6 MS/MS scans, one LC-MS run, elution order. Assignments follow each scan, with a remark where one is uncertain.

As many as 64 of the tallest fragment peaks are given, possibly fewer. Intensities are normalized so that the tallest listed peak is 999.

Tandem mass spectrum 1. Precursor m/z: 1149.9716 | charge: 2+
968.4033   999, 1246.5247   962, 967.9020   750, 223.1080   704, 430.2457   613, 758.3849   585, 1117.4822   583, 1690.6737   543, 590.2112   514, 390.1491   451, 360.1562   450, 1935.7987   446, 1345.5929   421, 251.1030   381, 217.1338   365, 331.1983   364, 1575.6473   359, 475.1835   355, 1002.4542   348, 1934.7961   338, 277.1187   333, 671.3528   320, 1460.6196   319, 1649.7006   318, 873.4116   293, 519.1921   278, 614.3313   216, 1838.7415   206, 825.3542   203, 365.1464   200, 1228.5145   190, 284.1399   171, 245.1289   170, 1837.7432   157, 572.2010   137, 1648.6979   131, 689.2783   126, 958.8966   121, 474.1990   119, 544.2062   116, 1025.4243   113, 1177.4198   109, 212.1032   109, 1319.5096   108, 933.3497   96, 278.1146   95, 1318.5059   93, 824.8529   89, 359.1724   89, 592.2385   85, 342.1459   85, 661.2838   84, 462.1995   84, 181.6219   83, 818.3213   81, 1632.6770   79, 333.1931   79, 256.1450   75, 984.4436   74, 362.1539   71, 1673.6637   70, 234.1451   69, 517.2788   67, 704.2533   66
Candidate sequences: {"SYNPFDDDVEDEDSGPSPWK": 0.99}
Modifications: none
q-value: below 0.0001
Peak annotations:
968.4033   999 <y17(2+)+i>, 1246.5247   962 <y11>, 967.9020   750 <y17(2+)>, 223.1080   704 <a2>, 430.2457   613 <y3>, 758.3849   585 <y7>, 1117.4822   583 <y10>, 1690.6737   543 <y15>, 590.2112   514 <int(PFDDD)>, 390.1491   451 <unknown>, 360.1562   450 <int(PFD)>, 1935.7987   446 <y17+i>, 1345.5929   421 <y12>, 251.1030   381 <b2>, 217.1338   365 <int(PF-CO)>, 331.1983   364 <unknown>, 1575.6473   359 <y14>, 475.1835   355 <int(PFDD)>, 1002.4542   348 <y9>, 1934.7961   338 <y17>, 277.1187   333 <unknown>, 671.3528   320 <y6>, 1460.6196   319 <y13>, 1649.7006   318 <unknown>, 873.4116   293 <y8>, 519.1921   278 <unknown>, 614.3313   216 <y5>, 1838.7415   206 <y16+i>, 825.3542   203 <unknown>, 365.1464   200 <b3>, 1228.5145   190 <y11-H2O>, 284.1399   171 <int(PW)>, 245.1289   170 <int(PF)>, 1837.7432   157 <y16>, 572.2010   137 <unknown>, 1648.6979   131 <unknown>, 689.2783   126 <int(PFDDDV)>, 958.8966   121 <y17-H2O(2+)>, 474.1990   119 <int(NPFD)>, 544.2062   116 <unknown>, 1025.4243   113 <unknown>, 1177.4198   109 <unknown>, 212.1032   109 <int(NP)>, 1319.5096   108 <unknown>, 933.3497   96 <unknown>, 278.1146   95 <int(YN)>, 1318.5059   93 <unknown>, 824.8529   89 <unknown>, 359.1724   89 <int(NPF)>, 592.2385   85 <b5-NH3>, 342.1459   85 <unknown>, 661.2838   84 <unknown>, 462.1995   84 <b4>, 181.6219   83 <unknown>, 818.3213   81 <unknown>, 1632.6770   79 <unknown>, 333.1931   79 <y2>, 256.1450   75 <int(PW-CO)>, 984.4436   74 <y9-H2O>, 362.1539   71 <unknown>, 1673.6637   70 <unknown>, 234.1451   69 <unknown>, 517.2788   67 <y4>, 704.2533   66 <unknown>

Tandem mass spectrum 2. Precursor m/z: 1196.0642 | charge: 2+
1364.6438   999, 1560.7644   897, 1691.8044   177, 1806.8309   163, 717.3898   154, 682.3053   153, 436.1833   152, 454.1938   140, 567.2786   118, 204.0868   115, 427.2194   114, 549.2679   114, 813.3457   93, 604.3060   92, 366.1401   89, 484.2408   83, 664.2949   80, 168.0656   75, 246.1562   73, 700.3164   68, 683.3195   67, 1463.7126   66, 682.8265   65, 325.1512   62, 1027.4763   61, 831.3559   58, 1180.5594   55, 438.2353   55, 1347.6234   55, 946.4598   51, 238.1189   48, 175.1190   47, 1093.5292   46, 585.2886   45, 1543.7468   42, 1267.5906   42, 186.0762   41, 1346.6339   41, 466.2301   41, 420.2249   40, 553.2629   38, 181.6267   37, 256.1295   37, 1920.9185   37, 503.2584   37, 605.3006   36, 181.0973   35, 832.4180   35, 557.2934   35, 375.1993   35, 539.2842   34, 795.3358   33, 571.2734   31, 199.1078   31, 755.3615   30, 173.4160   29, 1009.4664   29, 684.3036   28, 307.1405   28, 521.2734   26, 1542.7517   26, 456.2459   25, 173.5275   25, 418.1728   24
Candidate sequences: {"ESGPTLDMPVPSSFNDITQEAR": 0.99}
Modifications: none
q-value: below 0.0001
Peak annotations:
1364.6438   999 <y12>, 1560.7644   897 <y14>, 1691.8044   177 <y15>, 1806.8309   163 <y16>, 717.3898   154 <y6>, 682.3053   153 <b7-H2O>, 436.1833   152 <int(SSFN)>, 454.1938   140 <b5-H2O>, 567.2786   118 <b6-H2O>, 204.0868   115 <unknown>, 427.2194   114 <int(PTLD)>, 549.2679   114 <unknown>, 813.3457   93 <b8-H2O>, 604.3060   92 <y5>, 366.1401   89 <unknown>, 484.2408   83 <unknown>, 664.2949   80 <unknown>, 168.0656   75 <unknown>, 246.1562   73 <y2>, 700.3164   68 <b7>, 683.3195   67 <unknown>, 1463.7126   66 <y13>, 682.8265   65 <y12(2+)>, 325.1512   62 <unknown>, 1027.4763   61 <b10>, 831.3559   58 <b8>, 1180.5594   55 <y10>, 438.2353   55 <unknown>, 1347.6234   55 <y12-NH3>, 946.4598   51 <y8>, 238.1189   48 <int(GPT-H2O)>, 175.1190   47 <y1>, 1093.5292   46 <y9>, 585.2886   45 <b6>, 1543.7468   42 <y14-NH3>, 1267.5906   42 <y11>, 186.0762   41 <unknown>, 1346.6339   41 <y12-H2O>, 466.2301   41 <unknown>, 420.2249   40 <unknown>, 553.2629   38 <unknown>, 181.6267   37 <unknown>, 256.1295   37 <int(GPT)>, 1920.9185   37 <unknown>, 503.2584   37 <y4>, 605.3006   36 <unknown>, 181.0973   35 <int(PT-H2O)>, 832.4180   35 <y7>, 557.2934   35 <a6>, 375.1993   35 <y3>, 539.2842   34 <unknown>, 795.3358   33 <unknown>, 571.2734   31 <unknown>, 199.1078   31 <int(PT)>, 755.3615   30 <unknown>, 173.4160   29 <unknown>, 1009.4664   29 <b10-H2O>, 684.3036   28 <unknown>, 307.1405   28 <unknown>, 521.2734   26 <unknown>, 1542.7517   26 <y14-H2O>, 456.2459   25 <unknown>, 173.5275   25 <unknown>, 418.1728   24 <unknown>

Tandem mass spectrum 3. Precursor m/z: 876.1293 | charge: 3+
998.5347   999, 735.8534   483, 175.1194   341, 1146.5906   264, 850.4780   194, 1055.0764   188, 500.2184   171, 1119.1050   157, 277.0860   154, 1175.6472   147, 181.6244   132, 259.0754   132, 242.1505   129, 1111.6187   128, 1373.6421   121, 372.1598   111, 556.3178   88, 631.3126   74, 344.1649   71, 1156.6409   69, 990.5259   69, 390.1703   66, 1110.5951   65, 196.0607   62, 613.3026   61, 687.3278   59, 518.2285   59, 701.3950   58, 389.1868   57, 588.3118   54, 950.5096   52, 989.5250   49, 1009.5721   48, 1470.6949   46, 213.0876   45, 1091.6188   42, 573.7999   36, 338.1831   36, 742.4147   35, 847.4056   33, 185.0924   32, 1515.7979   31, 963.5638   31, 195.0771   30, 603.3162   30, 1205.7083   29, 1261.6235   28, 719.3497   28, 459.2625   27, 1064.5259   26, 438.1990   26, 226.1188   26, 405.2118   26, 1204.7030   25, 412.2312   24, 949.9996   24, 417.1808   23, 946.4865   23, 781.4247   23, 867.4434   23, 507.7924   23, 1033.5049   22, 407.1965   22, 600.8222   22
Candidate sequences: {"EM(+15.99)IQLPGTRPILDPSNFLGLQDR": 0.90}
Modifications: oxidation on M2
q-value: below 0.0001
Protein match: NADPH:adrenodoxin oxidoreductase, mitochondrial (Fdxr, A0A8C2LAK7)
Peak annotations:
998.5347   999 <y18(2+)>, 735.8534   483 <unknown>, 175.1194   341 <y1>, 1146.5906   264 <y10>, 850.4780   194 <unknown>, 1055.0764   188 <y19(2+)>, 500.2184   171 <b4-H2O>, 1119.1050   157 <y20(2+)>, 277.0860   154 <b2>, 1175.6472   147 <y21(2+)>, 181.6244   132 <unknown>, 259.0754   132 <b2-H2O>, 242.1505   129 <int(IQ)>, 1111.6187   128 <unknown>, 1373.6421   121 <unknown>, 372.1598   111 <b3-H2O>, 556.3178   88 <unknown>, 631.3126   74 <b5>, 344.1649   71 <unknown>, 1156.6409   69 <unknown>, 990.5259   69 <unknown>, 390.1703   66 <b3>, 1110.5951   65 <y20-NH3(2+)>, 196.0607   62 <unknown>, 613.3026   61 <b5-H2O>, 687.3278   59 <unknown>, 518.2285   59 <b4>, 701.3950   58 <y6>, 389.1868   57 <int(M(+15.99)IQ)>, 588.3118   54 <y5>, 950.5096   52 <unknown>, 989.5250   49 <y18-H2O(2+)>, 1009.5721   48 <unknown>, 1470.6949   46 <unknown>, 213.0876   45 <b2-CH4SO>, 1091.6188   42 <unknown>, 573.7999   36 <y10(2+)>, 338.1831   36 <unknown>, 742.4147   35 <unknown>, 847.4056   33 <unknown>, 185.0924   32 <int(PS)>, 1515.7979   31 <unknown>, 963.5638   31 <unknown>, 195.0771   30 <unknown>, 603.3162   30 <a5>, 1205.7083   29 <unknown>, 1261.6235   28 <y11>, 719.3497   28 <unknown>, 459.2625   27 <unknown>, 1064.5259   26 <unknown>, 438.1990   26 <unknown>, 226.1188   26 <unknown>, 405.2118   26 <unknown>, 1204.7030   25 <unknown>, 412.2312   24 <int(PGTR)>, 949.9996   24 <unknown>, 417.1808   23 <unknown>, 946.4865   23 <unknown>, 781.4247   23 <unknown>, 867.4434   23 <unknown>, 507.7924   23 <unknown>, 1033.5049   22 <unknown>, 407.1965   22 <unknown>, 600.8222   22 <unknown>
Likely co-fragmented peptide: LTGPPIYPVAFPPQDSVQQWTER, charge 3, m/z 876.12; its peaks: y3 405.2118, y5 719.3497, b7 742.4147, y6 847.4056, b10 1009.5721, y8 1033.5049, b11 1156.6409, y11 1373.6421, y12 1470.6949

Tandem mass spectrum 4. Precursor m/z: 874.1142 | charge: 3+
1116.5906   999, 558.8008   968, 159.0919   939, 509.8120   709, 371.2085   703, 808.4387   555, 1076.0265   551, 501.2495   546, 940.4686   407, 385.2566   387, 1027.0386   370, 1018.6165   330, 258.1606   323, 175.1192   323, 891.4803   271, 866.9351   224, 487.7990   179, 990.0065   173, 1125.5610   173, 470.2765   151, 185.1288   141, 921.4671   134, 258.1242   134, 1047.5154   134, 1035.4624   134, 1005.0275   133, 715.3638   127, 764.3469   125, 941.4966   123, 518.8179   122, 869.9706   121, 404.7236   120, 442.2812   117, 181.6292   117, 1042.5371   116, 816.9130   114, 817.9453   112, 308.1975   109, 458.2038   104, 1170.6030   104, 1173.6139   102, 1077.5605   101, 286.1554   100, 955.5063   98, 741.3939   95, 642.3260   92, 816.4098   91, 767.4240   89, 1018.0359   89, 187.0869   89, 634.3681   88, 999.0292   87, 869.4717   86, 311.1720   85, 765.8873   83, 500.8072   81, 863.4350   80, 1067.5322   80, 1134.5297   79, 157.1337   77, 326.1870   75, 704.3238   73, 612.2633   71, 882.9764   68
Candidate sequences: {"GGPVGDEPLVTEVSLQSFPPLPPC(+57.02)K": 0.90}
Modifications: carbamidomethylation on C24
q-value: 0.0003
Protein match: Kinesin-like protein (Kif23, G3H3R6)
Peak annotations:
1116.5906   999 <unknown>, 558.8008   968 <unknown>, 159.0919   939 <unknown>, 509.8120   709 <unknown>, 371.2085   703 <unknown>, 808.4387   555 <y7>, 1076.0265   551 <unknown>, 501.2495   546 <y4>, 940.4686   407 <unknown>, 385.2566   387 <unknown>, 1027.0386   370 <unknown>, 1018.6165   330 <unknown>, 258.1606   323 <unknown>, 175.1192   323 <unknown>, 891.4803   271 <unknown>, 866.9351   224 <unknown>, 487.7990   179 <unknown>, 990.0065   173 <unknown>, 1125.5610   173 <unknown>, 470.2765   151 <unknown>, 185.1288   141 <unknown>, 921.4671   134 <b10>, 258.1242   134 <unknown>, 1047.5154   134 <unknown>, 1035.4624   134 <unknown>, 1005.0275   133 <unknown>, 715.3638   127 <unknown>, 764.3469   125 <unknown>, 941.4966   123 <unknown>, 518.8179   122 <unknown>, 869.9706   121 <unknown>, 404.7236   120 <y7(2+)>, 442.2812   117 <unknown>, 181.6292   117 <unknown>, 1042.5371   116 <y9>, 816.9130   114 <unknown>, 817.9453   112 <unknown>, 308.1975   109 <unknown>, 458.2038   104 <unknown>, 1170.6030   104 <y10>, 1173.6139   102 <unknown>, 1077.5605   101 <unknown>, 286.1554   100 <unknown>, 955.5063   98 <y8>, 741.3939   95 <unknown>, 642.3260   92 <unknown>, 816.4098   91 <unknown>, 767.4240   89 <unknown>, 1018.0359   89 <unknown>, 187.0869   89 <unknown>, 634.3681   88 <unknown>, 999.0292   87 <unknown>, 869.4717   86 <unknown>, 311.1720   85 <b4>, 765.8873   83 <unknown>, 500.8072   81 <unknown>, 863.4350   80 <unknown>, 1067.5322   80 <unknown>, 1134.5297   79 <unknown>, 157.1337   77 <unknown>, 326.1870   75 <unknown>, 704.3238   73 <unknown>, 612.2633   71 <b7>, 882.9764   68 <unknown>

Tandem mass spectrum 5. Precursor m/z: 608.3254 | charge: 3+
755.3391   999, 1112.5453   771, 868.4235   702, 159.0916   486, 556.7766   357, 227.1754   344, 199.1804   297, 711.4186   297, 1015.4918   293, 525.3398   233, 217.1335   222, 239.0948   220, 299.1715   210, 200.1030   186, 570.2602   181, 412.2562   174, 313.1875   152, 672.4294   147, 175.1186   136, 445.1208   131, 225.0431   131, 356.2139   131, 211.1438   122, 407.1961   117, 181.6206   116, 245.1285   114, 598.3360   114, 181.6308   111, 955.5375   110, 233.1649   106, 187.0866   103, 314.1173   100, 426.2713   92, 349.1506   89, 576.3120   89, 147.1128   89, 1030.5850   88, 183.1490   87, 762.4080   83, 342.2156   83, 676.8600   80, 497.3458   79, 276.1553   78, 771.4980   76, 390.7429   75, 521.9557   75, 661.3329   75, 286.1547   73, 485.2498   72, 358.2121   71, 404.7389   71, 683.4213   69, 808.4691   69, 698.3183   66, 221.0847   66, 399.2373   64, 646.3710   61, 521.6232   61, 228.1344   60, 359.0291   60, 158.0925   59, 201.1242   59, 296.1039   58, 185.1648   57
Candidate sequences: {"ILAQVWPFLGQYMEK": 0.99}
Modifications: none
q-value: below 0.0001
Peak annotations:
755.3391   999 <y6>, 1112.5453   771 <y9>, 868.4235   702 <y7>, 159.0916   486 <immonium W>, 556.7766   357 <y9(2+)>, 227.1754   344 <b2>, 199.1804   297 <a2>, 711.4186   297 <b6>, 1015.4918   293 <y8>, 525.3398   233 <b5>, 217.1335   222 <int(PF-CO)>, 239.0948   220 <unknown>, 299.1715   210 <int(AQV)>, 200.1030   186 <int(AQ)>, 570.2602   181 <y4>, 412.2562   174 <int(LAQV)>, 313.1875   152 <int(LAQ)>, 672.4294   147 <unknown>, 175.1186   136 <unknown>, 445.1208   131 <unknown>, 225.0431   131 <unknown>, 356.2139   131 <unknown>, 211.1438   122 <unknown>, 407.1961   117 <y3>, 181.6206   116 <unknown>, 245.1285   114 <int(PF)>, 598.3360   114 <unknown>, 181.6308   111 <unknown>, 955.5375   110 <b8>, 233.1649   106 <unknown>, 187.0866   103 <unknown>, 314.1173   100 <unknown>, 426.2713   92 <b4>, 349.1506   89 <int(GQY)>, 576.3120   89 <unknown>, 147.1128   89 <y1>, 1030.5850   88 <unknown>, 183.1490   87 <unknown>, 762.4080   83 <unknown>, 342.2156   83 <unknown>, 676.8600   80 <unknown>, 497.3458   79 <a5>, 276.1553   78 <y2>, 771.4980   76 <unknown>, 390.7429   75 <unknown>, 521.9557   75 <unknown>, 661.3329   75 <unknown>, 286.1547   73 <int(VW)>, 485.2498   72 <int(AQVW)>, 358.2121   71 <int(PFL)>, 404.7389   71 <unknown>, 683.4213   69 <a6>, 808.4691   69 <b7>, 698.3183   66 <y5>, 221.0847   66 <unknown>, 399.2373   64 <unknown>, 646.3710   61 <unknown>, 521.6232   61 <unknown>, 228.1344   60 <int(QV)>, 359.0291   60 <unknown>, 158.0925   59 <unknown>, 201.1242   59 <unknown>, 296.1039   58 <unknown>, 185.1648   57 <unknown>

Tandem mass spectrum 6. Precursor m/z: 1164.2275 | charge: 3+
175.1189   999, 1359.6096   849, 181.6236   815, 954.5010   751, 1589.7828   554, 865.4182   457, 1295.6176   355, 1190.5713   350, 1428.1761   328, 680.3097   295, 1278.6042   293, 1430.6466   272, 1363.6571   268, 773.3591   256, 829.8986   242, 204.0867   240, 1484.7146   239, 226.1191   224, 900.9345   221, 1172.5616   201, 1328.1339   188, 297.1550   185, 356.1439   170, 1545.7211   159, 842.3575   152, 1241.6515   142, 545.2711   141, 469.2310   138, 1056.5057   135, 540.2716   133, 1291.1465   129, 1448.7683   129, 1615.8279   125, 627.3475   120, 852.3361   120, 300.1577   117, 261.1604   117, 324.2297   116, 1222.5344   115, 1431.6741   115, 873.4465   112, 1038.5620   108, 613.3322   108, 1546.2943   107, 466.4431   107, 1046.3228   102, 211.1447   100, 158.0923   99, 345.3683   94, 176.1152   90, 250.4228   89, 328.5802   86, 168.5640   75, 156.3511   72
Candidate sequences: {"IFVGNVDGADTTPEELAALFAPYGTVM(+15.99)SC(+57.02)AVMK": 0.40, "IFVGNVDGADTTPEELAALFAPYGTVMSC(+57.02)AVM(+15.99)K": 0.20}
The peaks do not settle the modification site.
Peak annotations for the first candidate:
175.1189   999 <unknown>, 1359.6096   849 <y12>, 181.6236   815 <unknown>, 954.5010   751 <unknown>, 1589.7828   554 <unknown>, 865.4182   457 <unknown>, 1295.6176   355 <y12-CH4SO>, 1190.5713   350 <b12>, 1428.1761   328 <unknown>, 680.3097   295 <y12(2+)>, 1278.6042   293 <unknown>, 1430.6466   272 <y13>, 1363.6571   268 <unknown>, 773.3591   256 <unknown>, 829.8986   242 <unknown>, 204.0867   240 <unknown>, 1484.7146   239 <unknown>, 226.1191   224 <unknown>, 900.9345   221 <unknown>, 1172.5616   201 <b12-H2O>, 1328.1339   188 <unknown>, 297.1550   185 <unknown>, 356.1439   170 <int(PEE)>, 1545.7211   159 <b15>, 842.3575   152 <y7>, 1241.6515   142 <unknown>, 545.2711   141 <unknown>, 469.2310   138 <int(PEEL)>, 1056.5057   135 <unknown>, 540.2716   133 <unknown>, 1291.1465   129 <unknown>, 1448.7683   129 <unknown>, 1615.8279   125 <unknown>, 627.3475   120 <unknown>, 852.3361   120 <unknown>, 300.1577   117 <int(TTP)>, 261.1604   117 <b2>, 324.2297   116 <unknown>, 1222.5344   115 <unknown>, 1431.6741   115 <unknown>, 873.4465   112 <b9>, 1038.5620   108 <unknown>, 613.3322   108 <b6-NH3>, 1546.2943   107 <unknown>, 466.4431   107 <unknown>, 1046.3228   102 <unknown>, 211.1447   100 <unknown>, 158.0923   99 <unknown>, 345.3683   94 <unknown>, 176.1152   90 <unknown>, 250.4228   89 <unknown>, 328.5802   86 <unknown>, 168.5640   75 <unknown>, 156.3511   72 <unknown>

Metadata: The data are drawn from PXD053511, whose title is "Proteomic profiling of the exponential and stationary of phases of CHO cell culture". Taxon: Cricetulus griseus. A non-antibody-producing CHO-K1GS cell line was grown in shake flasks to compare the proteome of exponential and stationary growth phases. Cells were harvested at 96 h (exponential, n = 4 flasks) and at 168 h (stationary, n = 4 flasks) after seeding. Cells treated briefly with cycloheximide, pelleted, RIPA lysis with sonication, semi-automated SP3 tryptic digestion; nano-LC C18 (50 cm PepMap) 140 min gradient, Orbitrap Eclipse positive-mode DDA with HCD, Orbitrap MS2. The peptides come from proteins digested with trypsin. Fragment spectra were generated by HCD and measured on Orbitrap Eclipse.